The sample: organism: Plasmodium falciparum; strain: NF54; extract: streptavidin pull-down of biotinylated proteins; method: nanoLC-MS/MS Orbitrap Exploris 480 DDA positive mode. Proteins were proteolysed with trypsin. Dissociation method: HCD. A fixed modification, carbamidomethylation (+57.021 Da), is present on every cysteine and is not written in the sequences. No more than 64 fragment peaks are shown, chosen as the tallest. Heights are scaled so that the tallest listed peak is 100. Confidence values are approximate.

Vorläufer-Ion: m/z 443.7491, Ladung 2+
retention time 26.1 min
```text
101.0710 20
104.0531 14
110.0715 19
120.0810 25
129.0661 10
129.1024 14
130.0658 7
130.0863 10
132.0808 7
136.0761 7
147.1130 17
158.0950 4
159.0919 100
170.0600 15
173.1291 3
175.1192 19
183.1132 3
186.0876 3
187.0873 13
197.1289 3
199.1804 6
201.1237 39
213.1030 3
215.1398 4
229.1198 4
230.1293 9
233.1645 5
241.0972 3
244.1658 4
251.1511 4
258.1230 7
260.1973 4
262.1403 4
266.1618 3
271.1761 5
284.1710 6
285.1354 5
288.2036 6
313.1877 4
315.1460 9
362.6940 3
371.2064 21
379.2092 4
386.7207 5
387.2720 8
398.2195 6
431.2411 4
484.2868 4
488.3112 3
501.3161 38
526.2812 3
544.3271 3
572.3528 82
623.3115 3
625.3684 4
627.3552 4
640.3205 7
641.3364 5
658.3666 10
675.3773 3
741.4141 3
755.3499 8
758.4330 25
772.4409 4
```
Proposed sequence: GAWANVIR - 99%
Share of listed intensity explained: 52%
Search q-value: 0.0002
Measured neutral mass: 885.484 Da
Annotated peaks: y1 at 175.12; y2 at 288.20; y3 at 387.27; y4 at 501.32; y5 at 572.35; y6 at 758.43; b2 at 129.07; b3 at 315.15; y1-NH3 at 158.10; y2-NH3 at 271.18; y4-NH3 at 484.29; y6-NH3^2 at 371.21; a2 at 101.07; internal AN at 186.09; internal AW-CO at 230.13; internal AW at 258.12; W immonium at 159.09